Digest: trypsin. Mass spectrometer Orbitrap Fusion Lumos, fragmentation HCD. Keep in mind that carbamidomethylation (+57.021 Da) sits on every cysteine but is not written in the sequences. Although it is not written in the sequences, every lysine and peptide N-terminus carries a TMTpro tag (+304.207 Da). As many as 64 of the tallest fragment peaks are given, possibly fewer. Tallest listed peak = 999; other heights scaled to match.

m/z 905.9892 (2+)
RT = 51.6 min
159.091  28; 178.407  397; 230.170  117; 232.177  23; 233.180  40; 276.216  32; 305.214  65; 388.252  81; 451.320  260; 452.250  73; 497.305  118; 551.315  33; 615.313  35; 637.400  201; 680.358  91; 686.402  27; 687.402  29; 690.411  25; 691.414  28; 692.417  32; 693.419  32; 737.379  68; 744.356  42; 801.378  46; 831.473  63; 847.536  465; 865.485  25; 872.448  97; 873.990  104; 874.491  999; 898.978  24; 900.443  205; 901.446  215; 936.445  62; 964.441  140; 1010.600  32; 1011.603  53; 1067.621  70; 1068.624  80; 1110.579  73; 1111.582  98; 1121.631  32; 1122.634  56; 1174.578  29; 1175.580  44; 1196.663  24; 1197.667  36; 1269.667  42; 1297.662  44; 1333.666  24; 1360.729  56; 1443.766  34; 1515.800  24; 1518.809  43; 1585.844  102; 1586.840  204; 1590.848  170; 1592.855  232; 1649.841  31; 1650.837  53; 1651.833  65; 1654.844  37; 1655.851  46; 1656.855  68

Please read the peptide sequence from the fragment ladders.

The precursor ion (m/z 905.9892, charge 2+) has a neutral mass of 1809.964 Da.

The y ladder begins at 19.018 (water plus a proton) and is read from the C-terminus:
y1 451.320: +432.302 = K(+304.21)
y2 637.400: +186.080 = W
y4 847.536: +210.136 = a gap (could be L/I + P, in either order)
y5 1010.600: +163.064 = Y
y6 1067.621: +57.021 = G
y7 1196.663: +129.042 = E
From: last y ion; to: whole peptide (MH+); difference: 614.31 = a gap (could be M(+15.99) + Y, after taking off the terminal +304.21, in either order)

b ladder as read from the N-terminus, with a proton (1.007) as the base:
b1 452.250: +451.243 = M(+15.99) with the terminal +304.21
b2 615.313: +163.063 = Y
b3 744.356: +129.043 = E
b4 801.378: +57.022 = G
b5 964.441: +163.063 = Y
b7 1174.578: +210.137 = a gap (could be L/I + P, in either order)
Final b -> MH+ less water: 618.38 = a gap (could be K(+304.21) + W, in either order)

These steps get as far as M(ox)YEGY{210.137}WK, leaving the gaps open.

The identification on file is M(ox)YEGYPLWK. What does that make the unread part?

- PL: calculated 210.137, observed 210.137
Its calculated mass is 1809.962 Da, and the precursor gives 1809.964.

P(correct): 99%
Peak labels: immonium W 159.091 | intact tag 305.214 | y(1) 451.320 | b(1) 452.250 | b(2)-64 551.315 | b(2) 615.313 | y(2) 637.400 | b(3)-64 680.358 | b(4)-64 737.379 | b(3) 744.356 | b(4) 801.378 | y(4) 847.536 | precursor-64(2+) 873.990 | b(5)-64 900.443 | b(5)-64 M+1 901.446 | a(5) 936.445 | b(5) 964.441 | y(5) 1010.600 | y(6) 1067.621 | y(6) M+1 1068.624 | b(7)-64 1110.579 | b(7)-64 M+1 1111.582 | b(7) 1174.578 | y(7) 1196.663